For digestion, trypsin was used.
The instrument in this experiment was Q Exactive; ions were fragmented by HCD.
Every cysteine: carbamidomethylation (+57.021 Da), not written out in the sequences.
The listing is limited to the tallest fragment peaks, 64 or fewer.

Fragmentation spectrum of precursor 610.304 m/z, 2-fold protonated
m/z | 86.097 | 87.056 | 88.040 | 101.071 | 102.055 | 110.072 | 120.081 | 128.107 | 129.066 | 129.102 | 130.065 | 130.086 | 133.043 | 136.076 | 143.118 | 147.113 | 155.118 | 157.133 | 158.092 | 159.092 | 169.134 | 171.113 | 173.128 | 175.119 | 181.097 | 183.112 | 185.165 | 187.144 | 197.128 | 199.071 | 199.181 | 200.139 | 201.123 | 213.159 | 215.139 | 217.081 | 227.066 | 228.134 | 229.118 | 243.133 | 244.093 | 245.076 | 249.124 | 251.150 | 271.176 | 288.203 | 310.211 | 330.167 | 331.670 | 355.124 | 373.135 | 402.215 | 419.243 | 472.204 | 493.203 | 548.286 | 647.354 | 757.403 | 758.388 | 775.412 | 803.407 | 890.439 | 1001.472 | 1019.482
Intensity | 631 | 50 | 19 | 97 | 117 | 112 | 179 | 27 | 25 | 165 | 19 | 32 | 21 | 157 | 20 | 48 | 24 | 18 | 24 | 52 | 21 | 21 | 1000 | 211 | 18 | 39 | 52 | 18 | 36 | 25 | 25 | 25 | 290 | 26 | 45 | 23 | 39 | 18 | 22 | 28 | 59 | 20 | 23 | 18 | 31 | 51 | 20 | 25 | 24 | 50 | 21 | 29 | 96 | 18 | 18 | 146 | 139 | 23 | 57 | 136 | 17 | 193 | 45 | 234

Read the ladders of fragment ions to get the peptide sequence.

The precursor sits at m/z 610.304 with charge 2+, so the neutral mass is 1218.593 Da.

y series read C-terminus first; origin at water plus a proton (19.018):
y1 175.119: +156.101 = R
y2 288.203: +113.084 = L/I
y3 419.243: +131.040 = M
y4 548.286: +129.043 = E
y5 647.354: +99.068 = V
y6 775.412: +128.058 = Q
y7 890.439: +115.027 = D
y8 1019.482: +129.043 = E
Whole peptide (MH+) minus the last y ion: 200.12 = a gap that may be L/I + S, or T + V (this step gives no order)

The b ions, taken from the N-terminus, build up from a proton (1.007):
b2 201.123: +200.116 = a gap that may be L/I + S, or T + V (this step gives no order)
b3 330.167: +129.044 = E

Reading, N- to C-terminus: [200.116]EDQVEMLR (unresolved stretches are given as masses). I and L are not distinguished.

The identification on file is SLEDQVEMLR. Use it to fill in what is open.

SL accounts for the 200.116 gap (calc. 200.116).
The whole peptide comes to 1218.591 Da, against 1218.593 measured.

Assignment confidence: 0.99
Interpreted peaks: a2 (173.128) | imm(L/I) (86.097) | b2 (201.123) | y8 (1019.482) | y1 (175.119) | y7 (890.439) | y4 (548.286) | y5 (647.354) | y6 (775.412) | imm(E) (102.055) | imm(Q) (101.071) | y3 (419.243) | internal-DQ (244.093) | y6-17 (758.388) | y2 (288.203) | internal-EDQ-18 (355.124) | internal-LE-28 (215.139) | y8-18 (1001.472) | internal-ED-18 (227.066) | b2-18 (183.112) | y2-17 (271.176) | y3-17 (402.215) | internal-LE (243.133) | internal-QV-28 (200.139) | b3 (330.167) | y1-17 (158.092) | internal-ED-28 (217.081) | y6-18 (757.403) | internal-VE (229.118) | internal-EDQ (373.135) | internal-ED (245.076) | imm(D) (88.040) | internal-EDQV (472.204) | internal-QV (228.134)